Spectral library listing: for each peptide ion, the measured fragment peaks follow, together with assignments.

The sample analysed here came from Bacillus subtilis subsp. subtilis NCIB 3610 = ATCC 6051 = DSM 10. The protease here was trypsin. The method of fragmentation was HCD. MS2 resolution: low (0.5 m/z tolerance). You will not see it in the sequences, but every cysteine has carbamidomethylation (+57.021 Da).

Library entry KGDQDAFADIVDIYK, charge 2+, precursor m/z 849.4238
201.1 108
215.1 89
229.1 96
239.1 144
244.1 90
292.2 178 y2-H2O
300.2 88
301.1 233 b3
310.2 999 y2
311.2 121
328.2 163
334.1 130
342.2 91
423.3 329 y3
424.2 104 y3 iso1
429.2 91 b4
447.2 96
474.8 138 b9++
487.1 89
514.0 119
531.4 93 b10++
538.2 411 y4
544.2 279 b5
566.1 95
598.3 88 b6-NH3
615.2 207 b6
637.2 240 y5
734.3 90
750.3 148 y6
755.3 89
762.2 189 b7
833.5 249 b8
841.0 103
936.4 119 y8
948.4 767 b9
949.5 179 b9 iso1
1061.5 351 b10
1062.6 90 b10 iso1
1154.6 109 y10
1160.7 107 b11
Assignment confidence: very strong

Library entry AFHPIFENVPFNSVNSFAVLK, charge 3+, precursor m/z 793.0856
217.2 634
218.2 149
245.2 435
246.1 155
260.2 371 y2
356.2 561 b3
357.2 161
359.2 619 y3
360.2 168 y3 iso1
421.8 149 b7++
428.1 192
430.2 210 y4
446.1 178
479.1 213
506.0 171
566.3 259 b5
601.2 257
630.3 169
653.1 337
662.2 886 y12++
664.3 196 y6
700.3 218
713.2 205 b6
743.6 246
778.3 472 y7
779.4 257 y7 iso1
842.3 348 b7
843.4 180 b7 iso1
878.3 156
956.4 999 b8
957.4 614 b8 iso1
958.4 153
964.5 362 y9
965.7 259 y9 iso1
1027.5 194 a9
1028.6 191
1055.4 791 b9
1056.5 709
1078.5 392 y10
1079.7 395
Assignment confidence: very strong

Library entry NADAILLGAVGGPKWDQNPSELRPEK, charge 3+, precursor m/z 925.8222
226.1 213
227.1 247
256.0 161
258.2 169 y2-H2O
283.2 162 b3-H2O
284.1 301 b3-NH3
285.1 228
300.2 174
301.1 429 b3
327.2 193
340.2 162
355.1 359 b4-NH3 or y3-H2O
372.1 999 b4
373.2 282 y3
401.3 213
415.1 169
440.0 239
468.1 298 b5-NH3
485.1 411 b5
548.3 171
549.2 236
550.1 205
598.2 204 b6
627.0 159
642.3 180 y5
764.4 154 y21+++
862.4 169 y14++
891.2 179 y15++
917.1 212
919.7 423 y16++
955.5 373 y8
969.0 293 y17++
1033.1 855 y19++
1033.9 227
1081.9 234
1089.5 150
1090.1 410 y20++
1146.3 817 y21++
1180.9 214
1197.6 209 y10
Assignment confidence: very strong